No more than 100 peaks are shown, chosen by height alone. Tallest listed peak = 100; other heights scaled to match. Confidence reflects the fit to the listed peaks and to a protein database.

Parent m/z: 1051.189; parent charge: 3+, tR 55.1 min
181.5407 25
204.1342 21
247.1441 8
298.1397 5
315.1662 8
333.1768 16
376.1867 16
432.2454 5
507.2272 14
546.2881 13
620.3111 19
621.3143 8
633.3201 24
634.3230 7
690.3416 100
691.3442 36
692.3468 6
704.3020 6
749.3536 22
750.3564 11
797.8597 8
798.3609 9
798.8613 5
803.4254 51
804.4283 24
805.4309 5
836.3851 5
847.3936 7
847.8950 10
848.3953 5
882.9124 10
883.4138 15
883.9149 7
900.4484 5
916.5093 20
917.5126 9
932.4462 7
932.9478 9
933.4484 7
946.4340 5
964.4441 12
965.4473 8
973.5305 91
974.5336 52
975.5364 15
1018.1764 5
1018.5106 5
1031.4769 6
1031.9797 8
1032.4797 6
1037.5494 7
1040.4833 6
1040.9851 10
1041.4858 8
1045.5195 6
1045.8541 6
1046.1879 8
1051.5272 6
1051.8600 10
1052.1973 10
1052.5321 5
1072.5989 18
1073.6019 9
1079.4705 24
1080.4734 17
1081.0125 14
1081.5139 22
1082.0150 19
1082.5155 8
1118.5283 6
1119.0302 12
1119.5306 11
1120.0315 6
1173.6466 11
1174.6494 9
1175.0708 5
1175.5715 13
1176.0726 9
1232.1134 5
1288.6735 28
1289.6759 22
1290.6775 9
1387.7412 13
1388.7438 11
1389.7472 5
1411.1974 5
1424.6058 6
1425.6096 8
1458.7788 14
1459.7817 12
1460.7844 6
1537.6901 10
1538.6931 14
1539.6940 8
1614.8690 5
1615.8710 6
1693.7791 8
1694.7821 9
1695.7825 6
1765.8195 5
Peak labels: y(2) +GK at 204.1342 | y(3) +E at 333.1768 | y(4) +V at 432.2454 | y(5) +N at 546.2881 | y(6) +S at 633.3201 | y(7) +G at 690.3416 | y(8) +L at 803.4254 | y(9) +I at 916.5093 | y(10) +G at 973.5305 | y(11) +V at 1072.5989 | y(12) +T at 1173.6466 | y(13) +D at 1288.6735 | y(14) +V at 1387.7412 | y(15) +A at 1458.7788 | y(17) +GV at 1614.8690 | b(2) +VF at 247.1441 | b(3) +E at 376.1867 | b(4) +M at 507.2272 | b(5) +I at 620.3111 | b(6) +E at 749.3536 | b(7) +S at 836.3851 | b(8) +Q at 964.4441 | b(9) +D at 1079.4705 | b(12) +PTM[Oxidation] at 1424.6058 | b(13) +I at 1537.6901 | b(15) +GV at 1693.7791 | y(3)-H2O at 315.1662 | b(8)-H2O at 946.4340 | precursor-NH3^3 at 1045.5195 | b(5)+i at 621.3143 | y(6)+i at 634.3230 | y(7)+i at 691.3442 | y(7)+2i at 692.3468 | b(6)+i at 750.3564 | y(8)+i at 804.4283 | y(8)+2i at 805.4309 | y(9)+i at 917.5126 | b(8)+i at 965.4473 | y(10)+i at 974.5336 | y(10)+2i at 975.5364 | precursor-NH3^3+i at 1045.8541 | precursor-NH3^3+2i at 1046.1879 | y(11)+i at 1073.6019 | b(9)+i at 1080.4734 | y(12)+i at 1174.6494 | y(13)+i at 1289.6759 | y(13)+2i at 1290.6775 | y(14)+i at 1388.7438 | y(14)+2i at 1389.7472 | b(12)+i at 1425.6096 | y(15)+i at 1459.7817 | y(15)+2i at 1460.7844 | b(13)+i at 1538.6931 | b(13)+2i at 1539.6940 | y(17)+i at 1615.8710 | b(15)+i at 1694.7821 | b(15)+2i at 1695.7825
Candidate: VFEMIESQDPTM[Oxidation]IGVAVDTVGILGSNVEGK (prob. 99%)
Mods: oxidation on M12 | Chemical formula: C136H223N33O48S2 | Bonds covered: 24 of 29 | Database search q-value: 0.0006 | From protein: 26S proteasome non-ATPase regulatory subunit 5 (PSMD5, Q16401) | Protein's organism: Homo sapiens | Order not fixed by the main ion series: V1-F2, P10-M12, G14-V15, G29-K30

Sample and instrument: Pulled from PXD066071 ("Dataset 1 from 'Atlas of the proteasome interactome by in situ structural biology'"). This one is from Homo sapiens. Recorded for this sample: treatment: in situ SDA crosslinking with UV; fraction: SEC fraction 5. The proteins underwent trypsin digestion. Source instrument: Orbitrap Eclipse.